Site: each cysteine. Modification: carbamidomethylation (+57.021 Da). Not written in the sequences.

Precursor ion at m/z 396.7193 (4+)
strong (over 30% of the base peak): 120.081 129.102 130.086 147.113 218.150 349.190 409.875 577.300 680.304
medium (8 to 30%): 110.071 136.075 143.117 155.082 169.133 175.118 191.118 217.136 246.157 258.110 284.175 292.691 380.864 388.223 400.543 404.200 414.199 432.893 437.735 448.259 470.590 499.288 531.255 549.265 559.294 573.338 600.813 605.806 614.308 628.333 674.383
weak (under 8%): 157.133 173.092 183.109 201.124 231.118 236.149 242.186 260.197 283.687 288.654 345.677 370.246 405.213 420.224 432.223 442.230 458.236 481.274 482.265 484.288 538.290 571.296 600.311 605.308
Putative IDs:
- HRAPNGGFFRSPIK - 0.98
Modifications: none | Chemical formula: C72H110N24O17 | Monoisotopic mass: 1582.8481 Da | Error: +0.0 ppm | Matched intensity: 45% | Bond coverage: 7 of 13 | Residues the ladder does not order: H1-A3, P4-N5, F8-R10
Identified fragments: 110.071 (imm H), 120.081 (imm F), 129.102 (y1-H2O+), 130.086 (y1-NH3+), 147.113 (y1+), 183.109 (b3++), 260.197 (y2+), 288.654 (b5++), 345.677 (b7++), 380.864 (b10+++), 409.875 (b11+++), 442.230 (b12+++), 605.308 (b11-H2O++), 605.806 (b11-H2O++ 13C), 614.308 (b11++)
Likely also present: LKQEIEVMAK/3 at m/z 396.89, with 218.150 (y2+), 242.186 (b2+), 349.190 (y3+), 370.246 (b3+), 448.259 (y4+), 499.288 (b4+), 577.300 (y5+)

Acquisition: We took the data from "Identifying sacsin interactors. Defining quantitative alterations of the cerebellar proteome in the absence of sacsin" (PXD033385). The study covers Homo sapiens and Mus musculus. The study asks what sacsin, the protein lost in the neurodegenerative ataxia ARSACS, does in neurons. Endogenous sacsin was immunoprecipitated from SH-SY5Y cells differentiated into neurons, with SACS knockout cells as the negative control, to find its interactors. Label-free proteomics compared cerebella of 5-month-old Sacs knockout and wild-type mice (3 each, each injected twice). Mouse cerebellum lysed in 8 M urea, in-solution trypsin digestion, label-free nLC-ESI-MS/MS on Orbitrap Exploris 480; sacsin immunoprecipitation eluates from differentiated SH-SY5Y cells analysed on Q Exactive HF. Digestion was done with trypsin. Fragmentation method: HCD.